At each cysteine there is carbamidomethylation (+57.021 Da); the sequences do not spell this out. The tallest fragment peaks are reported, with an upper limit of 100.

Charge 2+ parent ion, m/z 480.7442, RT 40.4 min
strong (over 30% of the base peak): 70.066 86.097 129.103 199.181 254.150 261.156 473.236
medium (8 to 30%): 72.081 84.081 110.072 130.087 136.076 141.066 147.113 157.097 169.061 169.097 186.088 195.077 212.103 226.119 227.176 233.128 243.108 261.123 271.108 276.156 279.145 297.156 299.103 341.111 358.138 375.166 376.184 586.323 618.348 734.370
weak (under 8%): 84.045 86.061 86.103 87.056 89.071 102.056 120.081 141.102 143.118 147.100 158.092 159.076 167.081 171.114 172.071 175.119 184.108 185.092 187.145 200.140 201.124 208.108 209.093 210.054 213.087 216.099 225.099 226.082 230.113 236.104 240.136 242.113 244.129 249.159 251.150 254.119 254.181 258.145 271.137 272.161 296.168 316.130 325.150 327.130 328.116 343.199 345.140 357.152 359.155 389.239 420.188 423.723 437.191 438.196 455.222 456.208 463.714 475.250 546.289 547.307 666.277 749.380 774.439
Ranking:
  NPYIPDNK (confidence 99%)
Modifications: none
Theoretical neutral mass: 959.4712 Da
Error: +2.7 ppm
Explained intensity: 41%
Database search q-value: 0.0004
Protein: C-type LECtin (hrg-11.2, Q19853)
Position in protein: 104-111
Order not shown by the fragments: none
Explained peaks: 70.066 (Imm-P), 84.081 (Imm-K-NH3), 86.097 (Imm-L/I), 87.056 (a1+), 129.103 (y1-H2O+), 130.087 (y1-NH3+), 136.076 (Imm-Y), 147.113 (y1+), 184.108 (a2+), 195.077 (b2-NH3+), 212.103 (b2+), 244.129 (y2-NH3+), 261.156 (y2+), 327.130 (internal PDN), 357.152 (b3-H2O+), 358.138 (b3-NH3+), 359.155 (y3-NH3+), 375.166 (b3+), 376.184 (y3+), 423.723 (y7++), 455.222 (y4-H2O+), 456.208 (y4-NH3+), 473.236 (y4+), 586.323 (y5+), 749.380 (y6+)
Probably co-isolated: ANGVASALEK, charge 2, m/z 480.26; its peaks: 186.088 (b2+), 243.108 (b3+), 276.156 (y2+), 389.239 (y3+), 547.307 (y5+), 618.348 (y6+), 774.439 (y8+)

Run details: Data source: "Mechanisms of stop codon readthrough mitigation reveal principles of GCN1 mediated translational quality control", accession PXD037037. The study covers Caenorhabditis elegans and Homo sapiens. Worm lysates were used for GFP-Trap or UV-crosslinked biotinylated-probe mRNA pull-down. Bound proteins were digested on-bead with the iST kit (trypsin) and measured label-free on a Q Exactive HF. Digest: trypsin. MS2 spectra: HCD, acquired on Q Exactive HF.